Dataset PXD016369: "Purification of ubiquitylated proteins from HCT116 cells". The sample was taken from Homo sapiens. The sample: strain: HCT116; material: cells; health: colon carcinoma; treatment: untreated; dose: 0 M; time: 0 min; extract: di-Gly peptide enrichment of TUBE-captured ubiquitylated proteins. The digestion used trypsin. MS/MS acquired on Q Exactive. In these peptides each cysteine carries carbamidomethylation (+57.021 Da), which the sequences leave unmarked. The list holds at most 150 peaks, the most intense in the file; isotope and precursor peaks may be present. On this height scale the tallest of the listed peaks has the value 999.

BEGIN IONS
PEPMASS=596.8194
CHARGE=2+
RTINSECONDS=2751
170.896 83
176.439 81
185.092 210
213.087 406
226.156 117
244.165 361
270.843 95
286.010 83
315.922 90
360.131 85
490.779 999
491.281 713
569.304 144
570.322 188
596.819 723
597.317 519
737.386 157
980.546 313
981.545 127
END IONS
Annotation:
185.092: a2
213.087: b2
226.156: y2-18
244.165: y2
490.779: y9^2
491.281: y9^2+i
569.304: int PAK(+114.04)SA
570.322: y6
596.819: p^2
597.317: p^2+i
980.546: y9
981.545: y9+i
Sequence: PDPAK(+114.04)SAPAPK (90%)
Chemical formula: C52H85N15O17; Mass error: -0.5 ppm; Matched intensity: 88%; Bonds covered: 3 of 10; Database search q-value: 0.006; Order taken from the database: P1-D2, P3-K5, S6-A9, P10-K11